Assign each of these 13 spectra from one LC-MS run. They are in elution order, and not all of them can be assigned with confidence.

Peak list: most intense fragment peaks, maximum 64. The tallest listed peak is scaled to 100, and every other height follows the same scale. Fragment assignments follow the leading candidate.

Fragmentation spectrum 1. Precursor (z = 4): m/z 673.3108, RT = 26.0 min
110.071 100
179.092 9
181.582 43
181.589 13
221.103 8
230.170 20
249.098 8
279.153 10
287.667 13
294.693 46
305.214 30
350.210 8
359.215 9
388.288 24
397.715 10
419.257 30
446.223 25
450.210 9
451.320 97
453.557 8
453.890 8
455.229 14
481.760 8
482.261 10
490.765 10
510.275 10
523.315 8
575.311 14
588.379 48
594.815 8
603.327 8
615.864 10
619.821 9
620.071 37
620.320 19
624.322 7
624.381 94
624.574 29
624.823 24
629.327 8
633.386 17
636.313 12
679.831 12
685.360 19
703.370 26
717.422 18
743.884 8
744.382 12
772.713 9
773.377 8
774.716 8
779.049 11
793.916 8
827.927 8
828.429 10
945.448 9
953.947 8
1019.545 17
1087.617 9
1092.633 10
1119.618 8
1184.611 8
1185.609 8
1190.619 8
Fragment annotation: [(451.320, "y1"), (588.379, "y2"), (294.693, "y2++"), (717.422, "y3"), (359.215, "y3++"), (1019.545, "y6"), (510.275, "y6++"), (603.327, "y8++"), (743.884, "y11++"), (945.448, "y14++"), (419.257, "b1"), (350.210, "y3-H2O++"), (594.815, "y8-NH3++"), (827.927, "y13-H3PO4++"), (575.311, "b3-H3PO4"), (703.370, "b4-H3PO4"), (110.071, "imm. H"), (305.214, "whole tag"), (744.382, "y11++ isotope"), (828.429, "y13-H3PO4++ isotope")]
Putative peptide: (tmtpro)-NSS(ph)QHS(ph)VGSHSVSSQEHK(tmtpro), tentative, 55%; else (tmtpro)-NS(ph)SQHS(ph)VGSHSVSSQEHK(tmtpro), tentative, 40%
Positional isomers that this scan does not fully resolve.

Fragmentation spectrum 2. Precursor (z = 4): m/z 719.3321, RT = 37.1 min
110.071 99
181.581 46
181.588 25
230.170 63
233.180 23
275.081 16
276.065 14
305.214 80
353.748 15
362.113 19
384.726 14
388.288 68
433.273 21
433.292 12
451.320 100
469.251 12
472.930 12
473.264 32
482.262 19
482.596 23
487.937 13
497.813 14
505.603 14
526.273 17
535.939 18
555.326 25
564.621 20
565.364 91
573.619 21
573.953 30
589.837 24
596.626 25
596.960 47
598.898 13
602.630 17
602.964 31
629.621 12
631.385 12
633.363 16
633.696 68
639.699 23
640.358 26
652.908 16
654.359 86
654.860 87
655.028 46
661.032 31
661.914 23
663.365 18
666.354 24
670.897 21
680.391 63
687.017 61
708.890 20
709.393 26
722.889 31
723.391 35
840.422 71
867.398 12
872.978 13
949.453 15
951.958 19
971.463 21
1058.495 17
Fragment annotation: [(451.320, "y1"), (565.364, "y2"), (680.391, "y3"), (840.422, "y4"), (971.463, "y5"), (1058.495, "y6"), (433.273, "b1"), (433.292, "b2++"), (497.813, "b3++"), (555.326, "b4++"), (663.365, "y3-NH3"), (589.837, "b5-H3PO4++"), (654.359, "b6-H3PO4++"), (722.889, "b7-H3PO4++"), (362.113, "int(C(cam)NS)"), (110.071, "imm. H"), (305.214, "whole tag"), (654.860, "b6-H3PO4++ isotope"), (723.391, "b7-H3PO4++ isotope")]
Putative peptide: (tmtpro)-QK(tmtpro)EDS(ph)EHC(cam)NSMC(cam)DNK(tmtpro), confident, 99%
Elemental formula: C94[13C]21H188N27[15N]6O43PS3
Backbone bonds with an ion: 10 of 14

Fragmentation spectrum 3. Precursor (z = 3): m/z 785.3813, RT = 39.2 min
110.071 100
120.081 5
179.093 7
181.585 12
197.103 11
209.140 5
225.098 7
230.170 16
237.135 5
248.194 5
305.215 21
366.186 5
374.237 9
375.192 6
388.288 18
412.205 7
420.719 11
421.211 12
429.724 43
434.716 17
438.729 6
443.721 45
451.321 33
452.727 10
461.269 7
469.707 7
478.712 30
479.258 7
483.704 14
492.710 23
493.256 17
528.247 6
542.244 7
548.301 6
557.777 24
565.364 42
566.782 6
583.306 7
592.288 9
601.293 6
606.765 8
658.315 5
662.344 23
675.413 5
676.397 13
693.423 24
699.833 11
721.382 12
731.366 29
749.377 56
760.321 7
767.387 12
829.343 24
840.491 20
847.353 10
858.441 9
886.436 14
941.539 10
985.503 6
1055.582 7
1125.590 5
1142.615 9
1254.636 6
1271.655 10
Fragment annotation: [(451.321, "y1"), (565.364, "y2"), (693.423, "y3"), (840.491, "y4"), (941.539, "y5"), (1055.582, "y6"), (1142.615, "y7"), (1271.655, "y8"), (760.321, "b4"), (847.353, "b5"), (492.710, "b6++"), (542.244, "b7++"), (606.765, "b8++"), (675.413, "y3-H2O"), (676.397, "y3-NH3"), (1125.590, "y7-NH3"), (1254.636, "y8-NH3"), (461.269, "b2-H3PO4"), (548.301, "b3-H3PO4"), (662.344, "b4-H3PO4"), (749.377, "b5-H3PO4"), (829.343, "b5-H2O"), (886.436, "b6-H3PO4"), (443.721, "b6-H3PO4++"), (483.704, "b6-H2O++"), (985.503, "b7-H3PO4"), (493.256, "b7-H3PO4++"), (557.777, "b8-H3PO4++"), (601.293, "b9-H3PO4++"), (658.315, "b10-H3PO4++"), (197.103, "int(SH-CO)"), (209.140, "int(HV-CO)"), (225.098, "int(SH)"), (237.135, "int(HV)"), (110.071, "imm. H"), (120.081, "imm. F"), (305.215, "whole tag")]
Putative peptide: (tmtpro)-S(ph)SSNSHVESNTFQNK(tmtpro), fairly confident, 85%; else (tmtpro)-SS(ph)SNSHVESNTFQNK(tmtpro), doubtful, 10%
Positional isomers that this scan does not fully resolve.
Elemental formula: C83[13C]14H155N24[15N]4O37P
Backbone bonds with an ion: 11 of 14

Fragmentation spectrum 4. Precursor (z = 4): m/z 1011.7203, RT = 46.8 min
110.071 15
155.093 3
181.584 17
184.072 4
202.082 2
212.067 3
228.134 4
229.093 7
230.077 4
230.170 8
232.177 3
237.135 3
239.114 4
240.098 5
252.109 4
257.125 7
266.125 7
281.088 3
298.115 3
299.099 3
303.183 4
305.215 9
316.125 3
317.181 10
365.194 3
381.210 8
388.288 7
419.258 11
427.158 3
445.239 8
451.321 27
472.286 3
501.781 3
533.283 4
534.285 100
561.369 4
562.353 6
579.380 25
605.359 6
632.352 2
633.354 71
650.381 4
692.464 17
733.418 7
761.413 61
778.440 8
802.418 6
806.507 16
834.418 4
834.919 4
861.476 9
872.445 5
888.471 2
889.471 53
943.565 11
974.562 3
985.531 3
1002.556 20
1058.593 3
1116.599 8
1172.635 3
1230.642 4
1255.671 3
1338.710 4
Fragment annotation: [(451.321, "y1"), (579.380, "y2"), (692.464, "y3"), (806.507, "y4"), (943.565, "y5"), (472.286, "y5++"), (1058.593, "y6"), (1172.635, "y7"), (419.258, "b1"), (534.285, "b2"), (633.354, "b3"), (761.413, "b4"), (889.471, "b5"), (1002.556, "b6"), (1116.599, "b7"), (1230.642, "b8"), (561.369, "y2-H2O"), (562.353, "y2-NH3"), (1255.671, "y8-H3PO4"), (834.418, "y11-H3PO4++"), (872.445, "b5-NH3"), (985.531, "b6-NH3"), (605.359, "a3"), (733.418, "a4"), (861.476, "a5"), (974.562, "a6"), (184.072, "int(NS-H2O)"), (202.082, "int(NS)"), (228.134, "int(VQ)"), (229.093, "int(NN)"), (230.077, "int(ND)"), (237.135, "int(VH)"), (252.109, "int(HN)"), (257.125, "int(QQ)"), (266.125, "int(HQ)"), (298.115, "int(NNS-H2O)"), (316.125, "int(NNS)"), (365.194, "int(VHQ)"), (110.071, "imm. H"), (305.215, "whole tag"), (834.919, "y11-H3PO4++ isotope")]
Putative peptide: (tmtpro)-NDVQQINNSQNNNDNYVHQM(ox)T(ph)NDHNIQK(tmtpro), fairly confident, 85%; else (tmtpro)-NDVQQINNS(ph)QNNNDNYVHQM(ox)TNDHNIQK(tmtpro), doubtful, 10%
Positional isomers that this scan does not fully resolve.
Elemental formula: C150[13C]14H258N49[15N]4O62PS
Backbone bonds with an ion: 15 of 27

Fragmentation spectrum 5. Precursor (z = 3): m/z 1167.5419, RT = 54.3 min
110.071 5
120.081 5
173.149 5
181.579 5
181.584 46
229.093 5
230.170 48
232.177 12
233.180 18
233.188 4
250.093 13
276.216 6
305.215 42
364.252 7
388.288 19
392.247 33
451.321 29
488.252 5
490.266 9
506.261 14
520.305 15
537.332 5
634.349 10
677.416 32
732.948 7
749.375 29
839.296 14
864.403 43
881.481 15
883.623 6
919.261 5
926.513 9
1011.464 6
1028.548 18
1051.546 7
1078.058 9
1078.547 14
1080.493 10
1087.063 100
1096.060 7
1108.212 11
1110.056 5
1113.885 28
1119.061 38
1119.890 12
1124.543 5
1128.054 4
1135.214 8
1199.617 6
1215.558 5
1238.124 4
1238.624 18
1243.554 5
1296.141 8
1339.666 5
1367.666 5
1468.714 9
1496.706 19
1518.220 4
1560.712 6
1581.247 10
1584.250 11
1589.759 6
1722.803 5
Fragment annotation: [(451.321, "y1"), (883.623, "y2"), (392.247, "b1"), (520.305, "b2"), (634.349, "b3"), (749.375, "b4"), (864.403, "b5"), (1011.464, "b6"), (1080.493, "b7-H3PO4"), (1243.554, "b8-H3PO4"), (364.252, "a1"), (120.081, "imm. F"), (305.215, "whole tag")]
Putative peptide: (tmtpro)-SQNDDFS(ph)YEDEEEM(ox)NRNNK(tmtpro)K(tmtpro), fairly confident, 95%
Elemental formula: C124[13C]21H226N33[15N]6O56PS
Backbone bonds with an ion: 8 of 19

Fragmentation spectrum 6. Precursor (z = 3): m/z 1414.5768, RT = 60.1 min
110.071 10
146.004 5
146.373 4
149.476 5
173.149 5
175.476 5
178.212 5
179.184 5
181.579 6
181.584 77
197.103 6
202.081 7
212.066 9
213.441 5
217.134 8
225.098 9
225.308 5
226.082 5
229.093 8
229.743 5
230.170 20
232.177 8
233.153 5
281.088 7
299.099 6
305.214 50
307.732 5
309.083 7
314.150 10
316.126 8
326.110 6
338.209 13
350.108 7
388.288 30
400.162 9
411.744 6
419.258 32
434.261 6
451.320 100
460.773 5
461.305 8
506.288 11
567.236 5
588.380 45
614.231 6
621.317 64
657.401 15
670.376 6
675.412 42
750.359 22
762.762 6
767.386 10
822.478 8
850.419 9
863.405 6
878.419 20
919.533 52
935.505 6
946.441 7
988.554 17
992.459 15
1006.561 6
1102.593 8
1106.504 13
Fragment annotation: [(451.320, "y1"), (588.380, "y2"), (675.412, "y3"), (338.209, "y3++"), (822.478, "y4"), (411.744, "y4++"), (919.533, "y5"), (419.258, "b1"), (506.288, "b2"), (621.317, "b3"), (750.359, "b4"), (878.419, "b5"), (992.459, "b6"), (1106.504, "b7"), (657.401, "y3-H2O"), (988.554, "y6-H3PO4"), (1102.593, "y7-H3PO4"), (850.419, "a5"), (197.103, "int(SH-CO)"), (202.081, "int(NS)"), (225.098, "int(SH)"), (229.093, "int(NN)"), (316.126, "int(NNS)"), (110.071, "imm. H"), (305.214, "whole tag")]
Putative peptide: (tmtpro)-NSDEQNNS(ph)NNNNNNSSSSNFC(cam)SNNNS(ph)PFSHK(tmtpro), doubtful, 20%; else (tmtpro)-NSDEQNNSNNNNNNSSSSNFC(cam)S(ph)NNNS(ph)PFSHK(tmtpro), doubtful, 20%; else (tmtpro)-NSDEQNNSNNNNNNS(ph)SSSNFC(cam)SNNNS(ph)PFSHK(tmtpro), doubtful, 10%; else (tmtpro)-NSDEQNNSNNNNNNSSSS(ph)NFC(cam)SNNNS(ph)PFSHK(tmtpro), doubtful, 10%
Positional isomers that this scan does not fully resolve.

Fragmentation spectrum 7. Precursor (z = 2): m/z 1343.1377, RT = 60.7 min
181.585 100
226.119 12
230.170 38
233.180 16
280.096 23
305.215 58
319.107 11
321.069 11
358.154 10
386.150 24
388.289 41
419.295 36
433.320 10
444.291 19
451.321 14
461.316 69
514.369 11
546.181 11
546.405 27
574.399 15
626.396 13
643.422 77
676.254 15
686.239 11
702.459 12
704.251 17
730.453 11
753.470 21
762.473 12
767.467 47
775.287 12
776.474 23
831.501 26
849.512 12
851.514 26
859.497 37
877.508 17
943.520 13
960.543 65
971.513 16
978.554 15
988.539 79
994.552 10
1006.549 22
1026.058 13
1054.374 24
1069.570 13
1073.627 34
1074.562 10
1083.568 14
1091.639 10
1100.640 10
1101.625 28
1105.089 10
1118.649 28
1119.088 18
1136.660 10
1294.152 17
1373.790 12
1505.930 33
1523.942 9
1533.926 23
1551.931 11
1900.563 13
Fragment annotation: [(280.096, "y2"), (1054.374, "y10"), (461.316, "b1"), (574.399, "b2"), (643.422, "b3-H3PO4"), (730.453, "b4-H3PO4"), (859.497, "b5-H3PO4"), (988.539, "b6-H3PO4"), (1101.625, "b7-H3PO4"), (1533.926, "b8-H3PO4"), (851.514, "b10-H3PO4++"), (1083.568, "b14-H3PO4++"), (1119.088, "b15-H3PO4++"), (433.320, "a1"), (546.405, "a2"), (1294.152, "p-H3PO4++"), (226.119, "int(PAG)"), (319.107, "int(C(cam)SA)"), (386.150, "int(PAGC(cam))"), (546.181, "int(PAGC(cam)C(cam))"), (305.215, "whole tag")]
Putative peptide: (tmtpro)-RLS(ph)SEEIK(tmtpro)PAGC(cam)C(cam)SAAC(cam)T, tentative, 40%; else (tmtpro)-RLSSEEIK(tmtpro)PAGC(cam)C(cam)S(ph)AAC(cam)T, doubtful, 35%; else (tmtpro)-RLSS(ph)EEIK(tmtpro)PAGC(cam)C(cam)SAAC(cam)T, doubtful, 25%
Positional isomers that this scan does not fully resolve.

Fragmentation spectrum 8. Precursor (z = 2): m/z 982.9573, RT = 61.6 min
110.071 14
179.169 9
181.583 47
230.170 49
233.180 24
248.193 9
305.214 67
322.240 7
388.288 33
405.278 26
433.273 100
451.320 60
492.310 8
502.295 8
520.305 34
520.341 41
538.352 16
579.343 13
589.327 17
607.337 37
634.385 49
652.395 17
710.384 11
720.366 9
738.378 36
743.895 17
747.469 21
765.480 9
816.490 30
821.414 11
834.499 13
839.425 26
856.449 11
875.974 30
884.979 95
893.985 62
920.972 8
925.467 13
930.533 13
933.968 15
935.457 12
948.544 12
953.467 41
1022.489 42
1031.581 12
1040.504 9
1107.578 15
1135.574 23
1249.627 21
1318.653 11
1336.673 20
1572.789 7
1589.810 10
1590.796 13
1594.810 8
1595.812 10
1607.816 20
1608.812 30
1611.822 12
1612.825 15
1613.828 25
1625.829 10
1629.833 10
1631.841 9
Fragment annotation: [(451.320, "y1"), (433.273, "b1"), (520.305, "b2"), (607.337, "b3"), (738.378, "b4"), (839.425, "b5"), (953.467, "b6"), (520.341, "y2-H3PO4"), (634.385, "y3-H3PO4"), (747.469, "y4-H3PO4"), (502.295, "b2-H2O"), (589.327, "b3-H2O"), (720.366, "b4-H2O"), (821.414, "b5-H2O"), (935.457, "b6-H2O"), (1022.489, "b7-H3PO4"), (1135.574, "b8-H3PO4"), (1249.627, "b9-H3PO4"), (405.278, "a1"), (492.310, "a2"), (579.343, "a3"), (710.384, "a4"), (933.968, "p-H3PO4++"), (305.214, "whole tag")]
Putative peptide: (tmtpro)-QSSMTNS(ph)INS(ph)K(tmtpro), leaning, 65%; else (tmtpro)-QSSMT(ph)NSINS(ph)K(tmtpro), doubtful, 35%
Positional isomers that this scan does not fully resolve.

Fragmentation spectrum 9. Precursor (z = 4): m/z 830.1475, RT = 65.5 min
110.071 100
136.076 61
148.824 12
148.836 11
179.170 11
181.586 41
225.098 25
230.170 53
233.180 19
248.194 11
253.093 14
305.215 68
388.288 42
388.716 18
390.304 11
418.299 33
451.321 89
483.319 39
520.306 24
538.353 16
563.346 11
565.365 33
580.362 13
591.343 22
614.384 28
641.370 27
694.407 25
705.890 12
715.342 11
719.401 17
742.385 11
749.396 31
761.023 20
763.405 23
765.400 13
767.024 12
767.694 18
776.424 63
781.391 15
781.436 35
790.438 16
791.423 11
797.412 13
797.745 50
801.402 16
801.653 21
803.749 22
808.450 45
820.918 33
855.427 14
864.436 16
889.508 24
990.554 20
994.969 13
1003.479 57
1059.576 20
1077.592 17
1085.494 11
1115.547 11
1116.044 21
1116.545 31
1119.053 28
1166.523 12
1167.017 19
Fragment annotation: [(451.321, "y1"), (565.365, "y2"), (694.407, "y3"), (808.450, "y4"), (418.299, "b1"), (483.319, "b3++"), (641.370, "b6++"), (705.890, "b7++"), (763.405, "b8++"), (820.918, "b9++"), (864.436, "b10++"), (1003.479, "b12++"), (790.438, "y4-H2O"), (791.423, "y4-NH3"), (990.554, "y6-H3PO4"), (1077.592, "y7-H3PO4"), (855.427, "b10-H2O++"), (994.969, "b12-NH3++"), (390.304, "a1"), (225.098, "int(HS)"), (253.093, "int(DH)"), (110.071, "imm. H"), (136.076, "imm. Y"), (305.215, "whole tag")]
Putative peptide: (tmtpro)-IK(tmtpro)DSNDEDDSYDHSS(ph)INENK(tmtpro), fairly confident, 90%; else (tmtpro)-IK(tmtpro)DSNDEDDSYDHS(ph)SINENK(tmtpro), doubtful, 10%
Positional isomers that this scan does not fully resolve.
Elemental formula: C117[13C]21H217N30[15N]6O55P
Backbone bonds with an ion: 12 of 19

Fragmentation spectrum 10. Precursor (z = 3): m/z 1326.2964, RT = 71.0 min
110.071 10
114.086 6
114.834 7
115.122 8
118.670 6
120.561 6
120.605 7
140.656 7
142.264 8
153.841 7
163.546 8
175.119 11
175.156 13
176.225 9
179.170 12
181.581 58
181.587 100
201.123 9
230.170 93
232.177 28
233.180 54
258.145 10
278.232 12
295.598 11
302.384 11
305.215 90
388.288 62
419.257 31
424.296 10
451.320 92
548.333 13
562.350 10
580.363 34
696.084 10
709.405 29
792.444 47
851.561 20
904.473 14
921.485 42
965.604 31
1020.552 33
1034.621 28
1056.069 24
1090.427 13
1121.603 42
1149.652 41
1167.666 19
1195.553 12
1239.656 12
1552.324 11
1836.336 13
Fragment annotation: [(451.320, "y1"), (580.363, "y2"), (709.405, "y3"), (419.257, "b1"), (851.561, "b2"), (965.604, "b3"), (1167.666, "b5"), (562.350, "y2-H2O"), (792.444, "y4-CH4SO"), (921.485, "y5-CH4SO"), (1020.552, "y6-CH4SO"), (1034.621, "b4-H2O"), (1149.652, "b5-H2O"), (305.215, "whole tag")]
Putative peptide: (tmtpro)-NK(tmtpro)NSDK(tmtpro)S(ph)ETNDEEEVT(ph)VEM(ox)EEK(tmtpro), doubtful, 30%; else (tmtpro)-NK(tmtpro)NSDK(tmtpro)S(ph)ET(ph)NDEEEVTVEM(ox)EEK(tmtpro), doubtful, 15%; else (tmtpro)-NK(tmtpro)NS(ph)DK(tmtpro)S(ph)ETNDEEEVTVEM(ox)EEK(tmtpro), doubtful, 15%; else (tmtpro)-NK(tmtpro)NSDK(tmtpro)SET(ph)NDEEEVT(ph)VEM(ox)EEK(tmtpro), doubtful, 15%
Positional isomers that this scan does not fully resolve.

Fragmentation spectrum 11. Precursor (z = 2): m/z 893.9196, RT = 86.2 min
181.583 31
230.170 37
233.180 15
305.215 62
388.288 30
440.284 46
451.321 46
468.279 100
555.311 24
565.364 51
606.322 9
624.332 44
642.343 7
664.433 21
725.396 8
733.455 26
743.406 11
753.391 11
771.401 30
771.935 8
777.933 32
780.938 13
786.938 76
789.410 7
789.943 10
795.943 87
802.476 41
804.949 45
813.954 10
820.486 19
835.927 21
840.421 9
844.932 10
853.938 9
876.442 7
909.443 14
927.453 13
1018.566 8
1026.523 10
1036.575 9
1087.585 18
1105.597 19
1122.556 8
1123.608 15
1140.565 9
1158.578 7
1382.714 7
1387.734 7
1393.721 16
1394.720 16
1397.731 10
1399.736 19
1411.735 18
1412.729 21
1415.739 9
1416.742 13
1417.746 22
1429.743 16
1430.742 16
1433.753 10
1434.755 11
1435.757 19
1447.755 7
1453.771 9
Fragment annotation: [(451.321, "y1"), (565.364, "y2"), (664.433, "y3"), (468.279, "b1"), (555.311, "b2"), (642.343, "b3"), (789.410, "b4"), (733.455, "y4-H3PO4"), (624.332, "b3-H2O"), (771.401, "b4-H2O"), (440.284, "a1"), (844.932, "p-H3PO4++"), (305.215, "whole tag")]
Putative peptide: (tmtpro)-YSSFS(ph)S(ph)VNK(tmtpro), leaning, 75%; else (tmtpro)-YSS(ph)FSS(ph)VNK(tmtpro), doubtful, 20%
Positional isomers that this scan does not fully resolve.

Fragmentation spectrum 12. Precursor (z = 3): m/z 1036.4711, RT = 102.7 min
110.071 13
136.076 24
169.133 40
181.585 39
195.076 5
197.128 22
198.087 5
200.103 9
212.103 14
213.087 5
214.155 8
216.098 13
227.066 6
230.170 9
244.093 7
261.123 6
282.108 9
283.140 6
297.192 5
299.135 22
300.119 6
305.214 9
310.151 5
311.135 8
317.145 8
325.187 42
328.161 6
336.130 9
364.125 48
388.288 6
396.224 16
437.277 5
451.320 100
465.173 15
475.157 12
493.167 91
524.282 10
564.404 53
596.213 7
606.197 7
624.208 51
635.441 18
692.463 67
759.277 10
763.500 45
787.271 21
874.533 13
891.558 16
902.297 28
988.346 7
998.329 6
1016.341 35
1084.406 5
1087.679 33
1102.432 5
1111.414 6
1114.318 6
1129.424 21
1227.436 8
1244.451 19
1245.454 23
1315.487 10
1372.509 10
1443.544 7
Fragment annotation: [(451.320, "y1"), (564.404, "y2"), (635.441, "y3"), (692.463, "y4"), (763.500, "y5"), (891.558, "y6"), (1087.679, "y8"), (1114.318, "b8"), (874.533, "y6-NH3"), (227.066, "b2-H3PO4"), (364.125, "b3-H3PO4"), (493.167, "b4-H3PO4"), (624.208, "b5-H3PO4"), (787.271, "b6-H3PO4"), (902.297, "b7-H3PO4"), (1016.341, "b8-H3PO4"), (1129.424, "b9-H3PO4"), (1244.451, "b10-H3PO4"), (1315.487, "b11-H3PO4"), (1372.509, "b12-H3PO4"), (1443.544, "b13-H3PO4"), (169.133, "int(PV-CO)"), (197.128, "int(PV)"), (198.087, "int(SQ-H2O)"), (200.103, "int(QA)"), (216.098, "int(SQ)"), (244.093, "int(DAG)"), (261.123, "int(YP)"), (299.135, "int(SQT-H2O)"), (317.145, "int(SQT)"), (325.187, "int(PVQ)"), (328.161, "int(QAGA)"), (396.224, "int(PVQA)"), (524.282, "int(PVQAGA)"), (110.071, "imm. H"), (136.076, "imm. Y"), (305.214, "whole tag"), (1245.454, "b10-H3PO4 isotope")]
Putative peptide: (ac)-S(ph)DHEMYDNIDAGASQTYPVQAGAIK(tmtpro), confident, 99%
Elemental formula: C124[13C]7H201N32[15N]2O49PS
Backbone bonds with an ion: 8 of 24

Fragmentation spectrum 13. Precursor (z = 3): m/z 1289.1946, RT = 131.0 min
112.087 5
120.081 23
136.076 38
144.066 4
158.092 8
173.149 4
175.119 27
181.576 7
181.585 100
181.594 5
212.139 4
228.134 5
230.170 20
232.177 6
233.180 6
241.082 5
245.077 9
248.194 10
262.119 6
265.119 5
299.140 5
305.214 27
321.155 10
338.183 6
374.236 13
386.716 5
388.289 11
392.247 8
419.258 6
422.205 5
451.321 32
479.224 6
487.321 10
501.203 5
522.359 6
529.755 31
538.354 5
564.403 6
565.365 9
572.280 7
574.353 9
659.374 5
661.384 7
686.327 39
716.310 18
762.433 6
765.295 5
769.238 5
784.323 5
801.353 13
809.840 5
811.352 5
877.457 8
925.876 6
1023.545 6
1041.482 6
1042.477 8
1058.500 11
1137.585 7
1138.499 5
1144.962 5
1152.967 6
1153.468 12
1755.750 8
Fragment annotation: [(175.119, "y1"), (338.183, "y2"), (572.280, "y4"), (686.327, "y5"), (801.353, "y6"), (1058.500, "y8"), (529.755, "y8++"), (716.310, "y11++"), (392.247, "b1"), (158.092, "y1-NH3"), (321.155, "y2-NH3"), (784.323, "y6-NH3"), (1041.482, "y8-NH3"), (1152.967, "y18-H3PO4++"), (487.321, "b2-H2O"), (574.353, "b3-H3PO4"), (661.384, "b4-H3PO4"), (762.433, "b5-H3PO4"), (1023.545, "b7-H3PO4"), (1137.585, "b8-H3PO4"), (228.134, "int(NI)"), (245.077, "int(DE)"), (262.119, "int(FN)"), (112.087, "imm. R-NH3"), (120.081, "imm. F"), (136.076, "imm. Y"), (305.214, "whole tag"), (1042.477, "y8-NH3 isotope"), (1153.468, "y18-H3PO4++ isotope")]
Putative peptide: (tmtpro)-SLS(ph)STFNNIDEYYYS(ph)ADEEDTRDNSFYR, tentative, 40%; else (tmtpro)-SLSS(ph)TFNNIDEYYYS(ph)ADEEDTRDNSFYR, doubtful, 20%; else (tmtpro)-S(ph)LSSTFNNIDEYYYS(ph)ADEEDTRDNSFYR, doubtful, 10%; else (tmtpro)-SLSST(ph)FNNIDEYYYS(ph)ADEEDTRDNSFYR, doubtful, 5%
Positional isomers that this scan does not fully resolve.

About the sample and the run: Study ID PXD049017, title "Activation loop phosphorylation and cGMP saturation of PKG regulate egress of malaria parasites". The sample under study is from Plasmodium falciparum 3D7. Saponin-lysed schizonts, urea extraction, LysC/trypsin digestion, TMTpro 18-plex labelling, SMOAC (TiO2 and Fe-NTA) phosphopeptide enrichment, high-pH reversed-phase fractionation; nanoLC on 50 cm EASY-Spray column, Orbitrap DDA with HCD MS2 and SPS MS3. The sample: strain: 3D7; material: schizonts; treatment: compound 2 for 2 h then washout for 15 min; extract: phosphopeptides (SMOAC TiO2 and Fe-NTA), high pH reversed-phase fraction; tmt mix: PKG-GFP control, pkg T695A and pkg T695E lines (rapamycin treated), 3 biological x 2 technical replicates; fraction: 4. Proteins were digested with trypsin. Measured on Orbitrap Eclipse (HCD).